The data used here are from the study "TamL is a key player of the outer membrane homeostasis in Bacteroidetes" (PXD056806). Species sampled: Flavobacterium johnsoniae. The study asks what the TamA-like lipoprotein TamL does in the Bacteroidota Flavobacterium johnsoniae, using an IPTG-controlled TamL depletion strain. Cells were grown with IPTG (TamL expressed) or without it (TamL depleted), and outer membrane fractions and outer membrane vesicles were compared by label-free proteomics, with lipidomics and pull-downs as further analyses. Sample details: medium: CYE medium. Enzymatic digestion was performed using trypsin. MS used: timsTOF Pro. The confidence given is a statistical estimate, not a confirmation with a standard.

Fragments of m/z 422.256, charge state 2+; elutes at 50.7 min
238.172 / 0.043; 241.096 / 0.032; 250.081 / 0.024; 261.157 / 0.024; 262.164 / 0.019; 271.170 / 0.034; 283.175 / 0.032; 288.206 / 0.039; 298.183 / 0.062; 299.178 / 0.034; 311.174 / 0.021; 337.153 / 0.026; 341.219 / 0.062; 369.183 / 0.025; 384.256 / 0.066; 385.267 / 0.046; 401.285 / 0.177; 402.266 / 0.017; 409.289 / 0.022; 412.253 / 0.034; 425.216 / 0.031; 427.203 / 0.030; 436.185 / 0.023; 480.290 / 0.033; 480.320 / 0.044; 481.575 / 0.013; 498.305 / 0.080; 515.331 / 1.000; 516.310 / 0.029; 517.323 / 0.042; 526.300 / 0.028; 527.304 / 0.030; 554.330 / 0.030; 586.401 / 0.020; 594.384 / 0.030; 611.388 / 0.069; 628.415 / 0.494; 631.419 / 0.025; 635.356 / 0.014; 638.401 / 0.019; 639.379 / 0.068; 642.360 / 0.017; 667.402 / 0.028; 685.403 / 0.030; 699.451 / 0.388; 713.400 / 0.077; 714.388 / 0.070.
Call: GSALNLLR
Estimated confidence: 99%
Alternatives: none
Modified residues: none | Chemical formula: C36H66N12O11 | Backbone bonds with an ion: 5 of 7 | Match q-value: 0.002 | Measured neutral mass: 842.497 Da | Stretches of unproven order: G1-S2, L7-R8
Annotation: 288.206 (y2); 311.174 (b4-18); 341.219 (int. LNL); 384.256 (y3-17); 401.285 (y3); 412.253 (int. ALNL); 425.216 (b5-18); 498.305 (y4-17); 515.331 (y4); 611.388 (y5-17); 628.415 (y5); 699.451 (y6)